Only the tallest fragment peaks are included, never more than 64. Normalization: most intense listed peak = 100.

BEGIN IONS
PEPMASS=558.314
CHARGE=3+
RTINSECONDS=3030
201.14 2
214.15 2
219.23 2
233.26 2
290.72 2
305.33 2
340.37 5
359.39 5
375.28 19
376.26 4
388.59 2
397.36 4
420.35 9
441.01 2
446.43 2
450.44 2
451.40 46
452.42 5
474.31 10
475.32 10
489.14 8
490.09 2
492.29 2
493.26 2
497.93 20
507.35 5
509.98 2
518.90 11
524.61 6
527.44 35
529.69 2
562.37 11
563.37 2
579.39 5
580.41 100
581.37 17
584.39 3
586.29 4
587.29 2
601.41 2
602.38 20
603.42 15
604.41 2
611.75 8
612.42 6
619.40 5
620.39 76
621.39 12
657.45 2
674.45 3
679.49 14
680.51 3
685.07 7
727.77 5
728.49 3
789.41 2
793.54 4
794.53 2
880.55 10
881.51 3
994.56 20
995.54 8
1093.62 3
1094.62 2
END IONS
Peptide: (itraq8)-DSLPYNVEK(itraq8)
ID confidence: 99%
Modifications: an iTRAQ 8-plex tag on the N-terminus and an iTRAQ 8-plex tag on K9
Formula: C61[13C]14H121N17[15N]2O23
Cleavages seen: 8 of 8
Measured neutral mass: 1671.920 Da
Labelled peaks:
340.37  y3 2+
359.39  b4 2+
397.36  y4 2+
420.35  b1
441.01  b5 2+
451.40  y1
452.42  y1 13C
497.93  b6 2+
507.35  b2
527.44  y6 2+
562.37  y2-H2O
563.37  y2-H2O 13C
580.41  y2
581.37  y2 13C
602.38  b3-H2O
611.75  b8 2+
620.39  b3
621.39  b3 13C
679.49  y3
680.51  y3 13C
793.54  y4
794.53  y4 13C
880.55  b5
881.51  b5 13C
994.56  b6
995.54  b6 13C
1093.62  b7
1094.62  b7 13C

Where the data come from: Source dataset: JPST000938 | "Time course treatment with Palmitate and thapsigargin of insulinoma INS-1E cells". Sample: Rattus rattus. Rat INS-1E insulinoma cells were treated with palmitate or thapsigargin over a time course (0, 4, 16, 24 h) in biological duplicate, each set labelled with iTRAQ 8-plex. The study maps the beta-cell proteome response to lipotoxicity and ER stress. Recorded for this sample: material: INS-1E insulinoma cells; strain: INS-1E. Digestion enzyme: trypsin. The mass spectrometer used was LTQ Orbitrap Velos, with CID as the fragmentation method. Low-resolution MS/MS; allow 0.5 m/z on fragment masses.